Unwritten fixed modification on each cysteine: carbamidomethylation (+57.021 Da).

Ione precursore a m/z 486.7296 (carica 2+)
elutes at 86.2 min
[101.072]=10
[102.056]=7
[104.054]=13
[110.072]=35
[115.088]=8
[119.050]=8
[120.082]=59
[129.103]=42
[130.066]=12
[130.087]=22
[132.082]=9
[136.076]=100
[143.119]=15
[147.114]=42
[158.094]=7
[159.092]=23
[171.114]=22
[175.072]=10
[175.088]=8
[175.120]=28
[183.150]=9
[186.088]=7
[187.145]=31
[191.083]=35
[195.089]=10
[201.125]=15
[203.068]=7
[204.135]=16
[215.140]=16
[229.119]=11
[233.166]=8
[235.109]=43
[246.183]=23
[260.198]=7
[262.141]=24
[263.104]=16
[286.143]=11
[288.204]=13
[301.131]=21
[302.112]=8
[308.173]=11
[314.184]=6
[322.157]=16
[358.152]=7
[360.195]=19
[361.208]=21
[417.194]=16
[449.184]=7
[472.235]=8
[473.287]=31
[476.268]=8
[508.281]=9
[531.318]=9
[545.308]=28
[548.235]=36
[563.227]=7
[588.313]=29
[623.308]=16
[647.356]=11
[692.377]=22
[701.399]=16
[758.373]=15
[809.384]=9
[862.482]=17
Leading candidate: YWDFVDK (confidence 99%)
PTMs: none
Elemental formula: C48H61N9O13
Theoretical neutral mass: 971.4389 Da
Precursor error: +5.9 ppm
Explained intensity: 33%
Bonds covered: 6 of 6
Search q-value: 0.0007
Protein: malate dehydrogenase (oxaloacetate-decarboxylating) (MAE1, Q5A4M2)
Taxon: Candida albicans
Precursor neutral mass: 971.445 Da
Order not fixed by the main ion series: none
Ion assignments: y1 (147.114), y2 (262.141), y3 (361.208), y4 (508.281), y5 (623.308), y6 (809.384), y1-H2O (129.103), y1-NH3 (130.087), a2 (322.157), int. WDF (449.184), imm. F (120.082), imm. Y (136.076), imm. W (159.092)
Another precursor seems to contribute: KGACMPLLDLGQR (3+, m/z 486.93): y1 (175.120), b4 (417.194), y4 (473.287), b5 (548.235), y5 (588.313), y6 (701.399), b7 (758.373)

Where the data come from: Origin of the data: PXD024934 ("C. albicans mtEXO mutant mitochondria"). The sample was prepared from Candida albicans. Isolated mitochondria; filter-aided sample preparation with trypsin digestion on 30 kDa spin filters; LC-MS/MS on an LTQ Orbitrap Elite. Conditions of this sample: material: isolated mitochondria; extract: FASP trypsin digest. Digestion of the proteins employed trypsin. Spectra from LTQ Orbitrap Elite, fragmentation method HCD.